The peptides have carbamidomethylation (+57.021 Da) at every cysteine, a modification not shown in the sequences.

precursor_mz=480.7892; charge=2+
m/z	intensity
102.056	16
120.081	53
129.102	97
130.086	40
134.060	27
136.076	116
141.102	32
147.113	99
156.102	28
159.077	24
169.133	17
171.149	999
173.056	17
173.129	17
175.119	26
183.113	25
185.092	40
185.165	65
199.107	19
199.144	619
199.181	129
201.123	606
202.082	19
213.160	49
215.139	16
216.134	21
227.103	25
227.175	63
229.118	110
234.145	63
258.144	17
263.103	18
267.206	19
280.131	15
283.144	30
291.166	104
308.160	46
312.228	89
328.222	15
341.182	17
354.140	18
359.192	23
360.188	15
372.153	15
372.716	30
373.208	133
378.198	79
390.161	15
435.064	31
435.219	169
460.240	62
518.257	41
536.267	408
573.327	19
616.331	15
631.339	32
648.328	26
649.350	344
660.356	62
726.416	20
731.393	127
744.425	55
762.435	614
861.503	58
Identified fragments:
y1	147.113
y2	234.145
y3	291.166
y4	378.198
y5	435.219
y6	536.267
y7	649.350
y8	762.435
y9	861.503
b2	199.144
b3	312.228
y1-H2O	129.102
y1-NH3	130.086
y2-H2O	216.134
y4-H2O	360.188
y6-H2O	518.257
y7-H2O	631.339
y8-H2O	744.425
y8-H2O^2	372.716
y8-NH3^2	373.208
a2	171.149
internal TG	159.077
internal VL-CO	185.165
internal LL-CO	199.181
internal GSG	202.082
internal VL	213.160
internal LT	215.139
internal LL	227.175
internal LLT	328.222
internal LTGS	359.192
Peptide: VVLLTGSGSK 99%
Modified residues: none
Mass error: -1.4 ppm
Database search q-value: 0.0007
Measured neutral mass: 959.564 Da
Probable co-eluting peptide: DIASISPEK (2+), giving b2 229.118, y4 460.240, y5 573.327, y6 660.356, y7 731.393

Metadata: The proteins underwent trypsin digestion. Fragment spectra were generated by HCD and measured on Q Exactive HF.